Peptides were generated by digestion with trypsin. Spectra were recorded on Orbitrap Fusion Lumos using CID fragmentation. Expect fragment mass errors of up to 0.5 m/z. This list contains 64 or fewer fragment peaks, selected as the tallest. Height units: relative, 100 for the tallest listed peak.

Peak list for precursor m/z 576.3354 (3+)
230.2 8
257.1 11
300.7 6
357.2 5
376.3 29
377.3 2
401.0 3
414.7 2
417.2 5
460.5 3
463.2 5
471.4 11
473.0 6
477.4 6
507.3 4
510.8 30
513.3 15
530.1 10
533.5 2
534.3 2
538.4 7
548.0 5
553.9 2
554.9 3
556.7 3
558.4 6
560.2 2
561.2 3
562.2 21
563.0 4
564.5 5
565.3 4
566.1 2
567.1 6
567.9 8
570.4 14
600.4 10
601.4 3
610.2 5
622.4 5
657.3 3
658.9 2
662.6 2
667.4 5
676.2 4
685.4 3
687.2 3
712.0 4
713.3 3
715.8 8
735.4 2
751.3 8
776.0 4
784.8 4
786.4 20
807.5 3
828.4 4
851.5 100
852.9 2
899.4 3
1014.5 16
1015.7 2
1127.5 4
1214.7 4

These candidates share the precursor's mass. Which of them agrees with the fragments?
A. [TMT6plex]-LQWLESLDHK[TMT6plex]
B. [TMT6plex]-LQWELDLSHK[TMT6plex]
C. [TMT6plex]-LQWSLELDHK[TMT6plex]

The peptide is [TMT6plex]-LQWELDLSHK[TMT6plex] (B). The number of matched b and y ions is 10 for A, 17 for B and 7 for C.

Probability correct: 0.99
What each peak is: y1 = 376.3, b4 = 786.4, b6 = 1014.5, y2 = 513.3, parent-H2O+++ = 570.4, y2++ = 257.1, y6++ or b2 = 471.4, y3 = 600.4, y3++ = 300.7, b8 = 1214.7, y5 = 828.4, b7 = 1127.5, b5 = 899.4, y3 isotope = 601.4, y1 isotope = 377.3, y5++ = 414.7